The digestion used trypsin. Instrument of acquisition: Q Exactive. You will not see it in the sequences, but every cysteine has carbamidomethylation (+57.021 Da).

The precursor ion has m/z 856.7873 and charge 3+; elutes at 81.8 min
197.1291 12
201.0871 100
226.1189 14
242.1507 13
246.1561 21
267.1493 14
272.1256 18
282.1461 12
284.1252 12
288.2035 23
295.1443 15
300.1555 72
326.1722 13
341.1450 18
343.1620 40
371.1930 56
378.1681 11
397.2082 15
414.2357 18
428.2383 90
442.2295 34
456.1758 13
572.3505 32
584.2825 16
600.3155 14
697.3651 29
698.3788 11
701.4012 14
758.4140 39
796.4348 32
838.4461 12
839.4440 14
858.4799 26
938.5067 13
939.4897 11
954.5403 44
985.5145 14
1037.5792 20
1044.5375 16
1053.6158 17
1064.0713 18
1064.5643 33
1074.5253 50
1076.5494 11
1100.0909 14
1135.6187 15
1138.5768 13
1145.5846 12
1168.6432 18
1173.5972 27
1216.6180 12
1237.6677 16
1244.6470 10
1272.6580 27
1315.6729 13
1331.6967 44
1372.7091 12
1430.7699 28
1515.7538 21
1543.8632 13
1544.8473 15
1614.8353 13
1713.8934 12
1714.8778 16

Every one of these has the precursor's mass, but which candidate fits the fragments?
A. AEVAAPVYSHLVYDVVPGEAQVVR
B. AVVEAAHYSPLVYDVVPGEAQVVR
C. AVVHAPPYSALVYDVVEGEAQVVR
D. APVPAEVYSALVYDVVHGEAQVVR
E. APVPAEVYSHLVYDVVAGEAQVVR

A fits best.

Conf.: 99%
Fragment annotation: int PV = 197.1291, b2 = 201.0871, int VAA = 242.1507, b3-H2O = 282.1461, int PGE = 284.1252, b3 = 300.1555, b4 = 371.1930, int VYD = 378.1681, a5 = 414.2357, y8^2+ = 428.2383, b5 = 442.2295, y5 = 572.3505, int PVYSH = 584.2825, int PVYSHL = 697.3651, y6 = 701.4012, y7 = 758.4140, y8-NH3 = 838.4461, y9 = 954.5403, y10 = 1053.6158, y19^2+ = 1064.0713, y19^2+ iso1 = 1064.5643, b11 = 1138.5768, y11 = 1168.6432, b12 = 1237.6677, y12 = 1331.6967, y13 = 1430.7699, b14 = 1515.7538, y14 = 1543.8632, b15 = 1614.8353, b16 = 1713.8934